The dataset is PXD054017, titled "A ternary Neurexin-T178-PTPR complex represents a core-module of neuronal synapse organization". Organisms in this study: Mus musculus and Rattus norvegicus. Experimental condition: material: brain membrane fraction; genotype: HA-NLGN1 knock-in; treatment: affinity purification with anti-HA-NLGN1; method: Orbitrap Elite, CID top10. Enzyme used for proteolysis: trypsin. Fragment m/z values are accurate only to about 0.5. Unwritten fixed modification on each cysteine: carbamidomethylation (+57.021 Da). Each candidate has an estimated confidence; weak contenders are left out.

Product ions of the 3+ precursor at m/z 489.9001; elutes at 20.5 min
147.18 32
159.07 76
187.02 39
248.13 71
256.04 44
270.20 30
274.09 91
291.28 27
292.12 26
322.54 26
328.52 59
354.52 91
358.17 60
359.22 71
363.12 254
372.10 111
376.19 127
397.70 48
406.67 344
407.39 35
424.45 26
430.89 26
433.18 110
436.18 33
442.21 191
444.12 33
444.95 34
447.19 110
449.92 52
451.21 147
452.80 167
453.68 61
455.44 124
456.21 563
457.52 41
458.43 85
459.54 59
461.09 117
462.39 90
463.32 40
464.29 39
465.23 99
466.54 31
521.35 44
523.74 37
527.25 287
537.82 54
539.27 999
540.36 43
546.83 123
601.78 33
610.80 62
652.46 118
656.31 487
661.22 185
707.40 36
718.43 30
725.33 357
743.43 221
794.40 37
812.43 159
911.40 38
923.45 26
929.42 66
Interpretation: SRTE(-h2o)AESWYQTK 30%; or SRT(-h2o)EAESWYQTK 30%; or S(-h2o)RTEAESWYQTK 25%; or SRTEAE(-h2o)SWYQTK 5%
Same sequence; the site is what is uncertain.
Fragment ions (top candidate): 147.18: y1, 159.07: W immonium, 248.13: y2, 358.17: y3-H2O, 359.22: y3-NH3, 363.12: b7-H2O(2+) or y5(2+), 372.10: b7(2+), 376.19: y3, 406.67: y6(2+), 456.21: b4, 461.09: y11(3+), 462.39: y7-H2O(2+), 465.23: b8(2+), 521.35: y4-H2O, 527.25: b5, 539.27: y4, 540.36: y4 M+1, 546.83: b9(2+), 610.80: b10(2+), 652.46: b11-H2O(2+), 656.31: b6, 661.22: b11(2+), 707.40: y5-H2O, 725.33: y5, 743.43: b7, 794.40: y6-H2O, 812.43: y6, 911.40: b8-H2O, 923.45: y7-H2O, 929.42: b8